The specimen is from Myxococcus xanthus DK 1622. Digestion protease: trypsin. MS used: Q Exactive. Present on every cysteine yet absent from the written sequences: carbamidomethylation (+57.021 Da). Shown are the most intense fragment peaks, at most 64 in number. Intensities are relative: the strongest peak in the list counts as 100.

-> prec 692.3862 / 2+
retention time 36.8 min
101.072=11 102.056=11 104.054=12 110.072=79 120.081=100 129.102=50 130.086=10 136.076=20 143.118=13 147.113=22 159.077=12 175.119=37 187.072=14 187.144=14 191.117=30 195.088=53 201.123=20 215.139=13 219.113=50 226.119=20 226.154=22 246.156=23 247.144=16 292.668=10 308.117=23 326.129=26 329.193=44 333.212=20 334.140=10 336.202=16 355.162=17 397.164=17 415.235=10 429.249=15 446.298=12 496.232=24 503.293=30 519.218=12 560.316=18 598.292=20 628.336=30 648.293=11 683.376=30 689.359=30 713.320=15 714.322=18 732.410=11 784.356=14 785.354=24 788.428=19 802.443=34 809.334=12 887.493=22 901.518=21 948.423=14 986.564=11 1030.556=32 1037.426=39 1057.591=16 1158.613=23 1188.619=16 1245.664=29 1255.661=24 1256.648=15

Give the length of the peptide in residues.
The peptide is 12 residues long.

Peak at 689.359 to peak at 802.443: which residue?
The residue mass of leucine or isoleucine (L/I) is 113.084, which matches the gap of 113.084.

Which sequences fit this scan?
KPQEVLADLNTR - high

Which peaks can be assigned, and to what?
101.07	imm Q
102.06	imm E
175.12	y_1
226.15	b_2
336.20	b_3-H2O
355.16	int(PQE)
503.29	y_4
628.34	y_11++
683.38	precursor-H2O++
689.36	y_6
802.44	y_7
901.52	y_8
1030.56	y_9
1158.61	y_10
1255.66	y_11